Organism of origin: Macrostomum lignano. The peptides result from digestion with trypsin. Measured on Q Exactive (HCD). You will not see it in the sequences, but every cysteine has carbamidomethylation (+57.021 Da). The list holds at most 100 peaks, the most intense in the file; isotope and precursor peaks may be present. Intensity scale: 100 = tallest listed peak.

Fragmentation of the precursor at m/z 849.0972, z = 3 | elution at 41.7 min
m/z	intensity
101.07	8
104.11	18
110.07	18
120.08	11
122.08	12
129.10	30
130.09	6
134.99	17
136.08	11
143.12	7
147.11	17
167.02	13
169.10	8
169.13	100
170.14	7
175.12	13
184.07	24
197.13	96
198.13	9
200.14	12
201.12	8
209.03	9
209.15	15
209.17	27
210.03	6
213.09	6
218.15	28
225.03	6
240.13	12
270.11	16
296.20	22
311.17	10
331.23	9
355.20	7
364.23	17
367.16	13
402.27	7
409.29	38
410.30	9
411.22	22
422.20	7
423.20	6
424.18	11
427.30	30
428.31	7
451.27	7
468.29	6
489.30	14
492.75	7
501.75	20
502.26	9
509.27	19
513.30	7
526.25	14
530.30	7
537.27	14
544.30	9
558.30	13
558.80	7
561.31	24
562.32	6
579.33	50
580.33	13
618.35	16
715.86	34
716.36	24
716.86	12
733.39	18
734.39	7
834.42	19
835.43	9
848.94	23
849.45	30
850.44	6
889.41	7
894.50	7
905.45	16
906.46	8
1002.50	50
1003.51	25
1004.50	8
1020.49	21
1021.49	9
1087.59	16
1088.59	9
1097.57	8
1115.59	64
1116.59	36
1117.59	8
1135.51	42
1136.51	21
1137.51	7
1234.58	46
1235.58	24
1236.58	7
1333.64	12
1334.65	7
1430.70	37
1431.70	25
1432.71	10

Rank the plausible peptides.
{"LLHSQPGPDGIPVVDDATDESAIAK": 0.99}

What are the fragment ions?
147.11	y1
218.15	y2
331.23	y3
402.27	y4
489.30	y5
618.35	y6
834.42	y8
905.45	y9
1020.49	y10
1135.51	y11
1234.58	y12
1333.64	y13
1430.70	y14
715.86	y14(2+)
364.23	b3
451.27	b4
579.33	b5
1002.50	b10
501.75	b10(2+)
1115.59	b11
558.30	b11(2+)
129.10	y1-H2O
130.09	y1-NH3
200.14	y2-H2O
201.12	y2-NH3
209.17	b2-H2O
561.31	b5-H2O
492.75	b10-H2O(2+)
1097.57	b11-H2O
1087.59	a11
169.13	internal PV-CO
197.13	internal PV
213.09	internal PD
270.11	internal GPD
296.20	internal PVV
367.16	internal PGPD
411.22	internal PVVD
424.18	internal PGPDG
526.25	internal PVVDD
537.27	internal PGPDGI
101.07	imm(Q)
110.07	imm(H)
170.14	internal PV-CO 13C
198.13	internal PV 13C
502.26	b10(2+) 13C
558.80	b11(2+) 13C
562.32	b5-H2O 13C
580.33	b5 13C
716.36	y14(2+) 13C
716.86	y14(2+) 13C2
835.43	y8 13C
906.46	y9 13C
1003.51	b10 13C
1004.50	b10 13C2
1021.49	y10 13C
1088.59	a11 13C
1116.59	b11 13C
1117.59	b11 13C2
1136.51	y11 13C
1137.51	y11 13C2
1235.58	y12 13C
1236.58	y12 13C2
1334.65	y13 13C
1431.70	y14 13C
1432.71	y14 13C2

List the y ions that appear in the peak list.
y1, y2, y3, y4, y5, y6, y8, y9, y10, y11, y12, y13 and y14.